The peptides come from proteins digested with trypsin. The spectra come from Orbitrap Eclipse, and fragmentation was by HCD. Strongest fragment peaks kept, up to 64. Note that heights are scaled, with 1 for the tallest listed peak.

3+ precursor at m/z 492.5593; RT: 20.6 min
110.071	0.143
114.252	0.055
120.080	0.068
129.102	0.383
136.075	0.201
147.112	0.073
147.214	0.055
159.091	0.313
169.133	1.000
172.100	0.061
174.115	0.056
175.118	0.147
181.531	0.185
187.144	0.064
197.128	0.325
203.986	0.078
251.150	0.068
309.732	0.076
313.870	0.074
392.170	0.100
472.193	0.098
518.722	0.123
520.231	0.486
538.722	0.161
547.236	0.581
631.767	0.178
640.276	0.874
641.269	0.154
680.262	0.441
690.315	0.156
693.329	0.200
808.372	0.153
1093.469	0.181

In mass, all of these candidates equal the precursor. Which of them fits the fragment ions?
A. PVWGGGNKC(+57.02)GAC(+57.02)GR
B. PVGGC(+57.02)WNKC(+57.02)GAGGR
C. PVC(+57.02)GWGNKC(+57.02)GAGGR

PVWGGGNKC(+57.02)GAC(+57.02)GR, option A.

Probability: 99%
Peaks accounted for:
159.09,imm(W)
169.13,a_2
175.12,y_1
197.13,b_2
392.17,y_3
518.72,y_10++
520.23,y_5
538.72,y_11-NH3++
547.24,y_11++
631.77,y_12-NH3++
640.28,y_12++
680.26,y_6
1093.47,y_11